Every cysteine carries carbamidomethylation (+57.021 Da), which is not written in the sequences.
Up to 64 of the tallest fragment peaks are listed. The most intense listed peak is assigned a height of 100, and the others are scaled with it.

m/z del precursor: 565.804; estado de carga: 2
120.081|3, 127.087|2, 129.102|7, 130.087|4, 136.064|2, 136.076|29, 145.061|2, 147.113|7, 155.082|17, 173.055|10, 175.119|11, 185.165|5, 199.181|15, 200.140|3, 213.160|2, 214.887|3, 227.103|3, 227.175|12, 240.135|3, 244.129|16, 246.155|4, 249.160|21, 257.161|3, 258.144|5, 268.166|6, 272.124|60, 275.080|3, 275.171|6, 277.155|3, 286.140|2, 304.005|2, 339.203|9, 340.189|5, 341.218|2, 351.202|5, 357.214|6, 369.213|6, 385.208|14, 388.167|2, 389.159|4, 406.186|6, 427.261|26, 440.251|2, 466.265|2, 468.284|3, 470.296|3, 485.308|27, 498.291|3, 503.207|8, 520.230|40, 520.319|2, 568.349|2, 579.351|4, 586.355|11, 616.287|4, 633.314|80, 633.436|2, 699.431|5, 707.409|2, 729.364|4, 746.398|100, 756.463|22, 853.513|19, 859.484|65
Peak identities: y1 = 175.119; y2 = 246.155; y3 = 406.186; y4 = 520.230; y5 = 633.314; y6 = 746.398; y7 = 859.484; b2 = 173.055; b3 = 272.124; b4 = 385.208; b5 = 498.291; y3-NH3 = 389.159; y4-NH3 = 503.207; y5-NH3 = 616.287; y6-NH3 = 729.364; b7-H2O = 707.409; a2 = 145.061; a3 = 244.129; a4 = 357.214; a5 = 470.296; int VI-CO = 185.165; int IL-CO = 199.181; int VI = 213.160; int IL = 227.175; int NC = 275.080; int LIN = 341.218; int INC = 388.167
Assignment: DGVILINCAR
How sure: high, 99%
Also possible: -
Chemical formula: C47H83N15O15S
Cleavages seen: 8 of 9
Neutral mass: 1129.593 Da
Probably mixed in: LYPGITPLQK, charge 2, m/z 565.34; its peaks: y1 = 147.113; y2 = 275.171; b2 = 277.155; y4 = 485.308; y5 = 586.355; y7 = 756.463; y8 = 853.513

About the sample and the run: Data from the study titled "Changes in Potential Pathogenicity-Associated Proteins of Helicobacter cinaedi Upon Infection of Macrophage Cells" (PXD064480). Taxonomy: Helicobacter cinaedi CCUG 18818 = ATCC BAA-847. Conditions of this sample: strain: ATCC BAA-847. Digestion was done with trypsin. Note that the instrument was Q Exactive HF.